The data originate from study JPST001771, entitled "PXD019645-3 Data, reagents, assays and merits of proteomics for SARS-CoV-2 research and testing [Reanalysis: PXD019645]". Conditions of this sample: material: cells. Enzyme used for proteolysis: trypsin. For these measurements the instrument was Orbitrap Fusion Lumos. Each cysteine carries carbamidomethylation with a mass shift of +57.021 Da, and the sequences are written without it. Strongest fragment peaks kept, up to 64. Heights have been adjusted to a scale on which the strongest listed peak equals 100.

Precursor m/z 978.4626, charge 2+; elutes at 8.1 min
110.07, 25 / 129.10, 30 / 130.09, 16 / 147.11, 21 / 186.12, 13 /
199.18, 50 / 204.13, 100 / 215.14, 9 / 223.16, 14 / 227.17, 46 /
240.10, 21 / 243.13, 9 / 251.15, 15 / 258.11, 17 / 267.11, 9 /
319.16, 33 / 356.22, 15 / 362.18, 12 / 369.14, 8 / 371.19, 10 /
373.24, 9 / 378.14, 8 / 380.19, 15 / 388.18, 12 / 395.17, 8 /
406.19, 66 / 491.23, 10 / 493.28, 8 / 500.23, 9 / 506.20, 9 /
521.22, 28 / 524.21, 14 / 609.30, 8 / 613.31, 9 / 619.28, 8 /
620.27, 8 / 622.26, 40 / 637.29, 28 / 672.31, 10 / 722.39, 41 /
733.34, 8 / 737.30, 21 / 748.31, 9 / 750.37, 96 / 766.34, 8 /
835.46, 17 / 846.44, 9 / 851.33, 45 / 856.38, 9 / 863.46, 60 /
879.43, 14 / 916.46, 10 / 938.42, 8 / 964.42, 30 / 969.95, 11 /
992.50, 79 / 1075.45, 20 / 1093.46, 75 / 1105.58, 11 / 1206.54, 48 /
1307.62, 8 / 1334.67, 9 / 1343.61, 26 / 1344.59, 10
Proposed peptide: LLEQEHIEINDTDSDGK, probability 99%
Chemical formula: C81H130N22O34
Theoretical neutral mass: 1954.9120 Da
Backbone bonds with an ion: 14 of 16
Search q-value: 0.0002
Measured neutral mass: 1954.911 Da
Order taken from the database: Q4-E5
Assignments:
147.11  y(1)
204.13  y(2)
319.16  y(3)
406.19  y(4)
521.22  y(5)
622.26  y(6)
737.30  y(7)
851.33  y(8)
964.42  y(9)
1093.46  y(10)
1206.54  y(11)
1343.61  y(12)
672.31  y(12)++
227.17  b(2)
356.22  b(3)
613.31  b(5)
750.37  b(6)
863.46  b(7)
992.50  b(8)
1105.58  b(9)
1334.67  b(11)
129.10  y(1)-H2O
130.09  y(1)-NH3
186.12  y(2)-H2O
388.18  y(4)-H2O
1075.45  y(10)-H2O
733.34  b(6)-NH3
846.44  b(7)-NH3
199.18  a(2)
722.39  a(6)
835.46  a(7)
969.95  precursor-NH3++
215.14  internal LE-CO
223.16  internal HI-CO
240.10  internal EQ-H2O
243.13  internal LE
251.15  internal HI
258.11  internal EQ
267.11  internal EH
362.18  internal EHI-H2O
371.19  internal LEQ
380.19  internal EHI
395.17  internal QEH
493.28  internal HIEI
500.23  internal LEQE
524.21  internal EQEH
110.07  Imm-H